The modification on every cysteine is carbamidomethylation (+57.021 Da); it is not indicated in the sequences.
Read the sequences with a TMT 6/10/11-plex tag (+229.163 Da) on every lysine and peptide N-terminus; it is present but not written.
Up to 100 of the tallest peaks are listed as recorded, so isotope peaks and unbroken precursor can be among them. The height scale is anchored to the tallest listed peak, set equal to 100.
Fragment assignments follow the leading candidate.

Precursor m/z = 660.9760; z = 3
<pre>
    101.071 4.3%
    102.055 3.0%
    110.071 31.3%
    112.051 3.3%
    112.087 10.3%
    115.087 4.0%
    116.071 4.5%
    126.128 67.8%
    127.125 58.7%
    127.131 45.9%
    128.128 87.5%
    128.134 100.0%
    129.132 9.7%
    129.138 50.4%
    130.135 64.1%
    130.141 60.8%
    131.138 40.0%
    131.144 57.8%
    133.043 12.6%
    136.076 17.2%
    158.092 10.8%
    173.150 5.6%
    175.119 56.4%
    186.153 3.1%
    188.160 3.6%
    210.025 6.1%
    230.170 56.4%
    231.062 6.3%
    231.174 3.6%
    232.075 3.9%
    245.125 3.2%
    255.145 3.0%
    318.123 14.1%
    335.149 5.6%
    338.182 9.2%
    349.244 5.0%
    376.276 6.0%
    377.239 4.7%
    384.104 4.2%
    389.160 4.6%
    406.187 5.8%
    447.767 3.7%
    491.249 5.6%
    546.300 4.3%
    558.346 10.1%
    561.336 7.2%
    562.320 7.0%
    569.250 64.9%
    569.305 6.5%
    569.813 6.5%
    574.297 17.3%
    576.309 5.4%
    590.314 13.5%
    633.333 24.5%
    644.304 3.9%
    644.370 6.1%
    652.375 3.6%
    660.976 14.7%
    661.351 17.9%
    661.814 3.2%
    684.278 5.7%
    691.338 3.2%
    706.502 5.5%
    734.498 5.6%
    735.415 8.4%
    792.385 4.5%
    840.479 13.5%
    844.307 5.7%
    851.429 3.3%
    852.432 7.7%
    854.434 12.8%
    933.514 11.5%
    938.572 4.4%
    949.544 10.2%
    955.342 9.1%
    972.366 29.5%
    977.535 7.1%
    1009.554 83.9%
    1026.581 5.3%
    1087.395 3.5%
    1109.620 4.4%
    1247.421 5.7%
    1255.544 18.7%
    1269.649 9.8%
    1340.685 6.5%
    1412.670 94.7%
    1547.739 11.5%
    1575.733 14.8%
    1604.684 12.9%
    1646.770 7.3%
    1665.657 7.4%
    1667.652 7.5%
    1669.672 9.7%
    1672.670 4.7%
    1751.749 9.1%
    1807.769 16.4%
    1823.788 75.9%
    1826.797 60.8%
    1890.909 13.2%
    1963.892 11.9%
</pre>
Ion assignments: 175.119 y1 +R, 335.149 y2 +C, 406.187 y3 +A, 569.250 y4 +Y, 684.278 y5 +D, 844.307 y6 +C, 972.366 y7 +Q, 1087.395 y8 +D, 1247.421 y9 +C, 1604.684 y10 +K, 377.239 b1 +F, 734.498 b2 +K, 447.767 b3^2 +C, 1009.554 b4 +D, 569.305 b5^2 +Q, 1412.670 b7 +CD, 1575.733 b8 +Y, 1646.770 b9 +A, 158.092 y1-NH3, 318.123 y2-NH3, 389.160 y3-NH3, 955.342 y7-NH3, 349.244 a1, 706.502 a2, 1547.739 a8, 660.976 precursor^3, 232.075 internal-AC, 101.071 Imm-Q, 112.087 Imm-R-NH3, 133.043 Imm-C(cam), 136.076 Imm-Y, 230.170 whole tag, 126.128 reporter, 127.125 reporter, 127.131 reporter, 128.128 reporter, 128.134 reporter, 129.132 reporter, 129.138 reporter, 130.135 reporter, 130.141 reporter, 131.138 reporter, 131.144 reporter, 231.174 whole tag M+1
Best match: FKCDQCDYACR (prob. 99%)
Modifications: only the fixed ones
Intensity explained: 68%
Bonds covered: 10 of 10
Protein: Transcriptional repressor CTCF (CTCF, P49711)
Position in protein: 495-505
Taxon: Homo sapiens
Measured neutral mass: 1979.906 Da

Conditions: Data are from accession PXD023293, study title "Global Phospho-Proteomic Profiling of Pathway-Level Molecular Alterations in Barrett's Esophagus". In terms of species, the sample is from Homo sapiens. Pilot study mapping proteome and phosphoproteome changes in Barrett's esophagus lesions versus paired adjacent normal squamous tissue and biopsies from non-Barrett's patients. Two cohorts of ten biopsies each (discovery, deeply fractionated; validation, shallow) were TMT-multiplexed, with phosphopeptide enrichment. The proteins underwent trypsin digestion. MS/MS acquired on Q Exactive HF-X. Note that fragments of known charge are reported as if singly charged.